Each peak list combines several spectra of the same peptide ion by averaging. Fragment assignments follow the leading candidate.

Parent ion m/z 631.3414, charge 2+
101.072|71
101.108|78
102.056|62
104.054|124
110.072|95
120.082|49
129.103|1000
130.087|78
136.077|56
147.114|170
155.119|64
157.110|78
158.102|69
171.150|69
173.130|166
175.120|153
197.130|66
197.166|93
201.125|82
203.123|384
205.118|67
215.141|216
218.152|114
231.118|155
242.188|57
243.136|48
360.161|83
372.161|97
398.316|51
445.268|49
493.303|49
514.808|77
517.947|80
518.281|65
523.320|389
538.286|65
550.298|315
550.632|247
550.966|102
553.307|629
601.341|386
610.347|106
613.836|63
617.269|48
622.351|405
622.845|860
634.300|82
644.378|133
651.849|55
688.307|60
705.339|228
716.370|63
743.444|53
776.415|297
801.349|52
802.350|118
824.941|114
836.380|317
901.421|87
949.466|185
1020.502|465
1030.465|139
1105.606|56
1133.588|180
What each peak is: 101.07 is Imm-Q | 101.11 is a(1)+ | 102.06 is Imm-E | 104.05 is Imm-M | 157.11 is y(1)-H2O+ | 175.12 is y(1)+ | 242.19 is b(2)+ | 617.27 is y(5)-NH3+ | 634.30 is y(5)+ | 688.31 is y(6)-NH3+ | 705.34 is y(6)+ | 836.38 is y(7)+ | 949.47 is y(8)+ | 1020.50 is y(9)+ | 1133.59 is y(10)+
Leading candidate: KLALMAMEQAR
Match probability: 0.99
Modified residues: none
Chemical formula: C53H96N16O15S2
Calculated monoisotopic mass: 1260.6682 Da
Intensity explained: 21%
Cleavages seen: 7 of 10

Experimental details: Sample organism: Escherichia coli. Fragmented using HCD.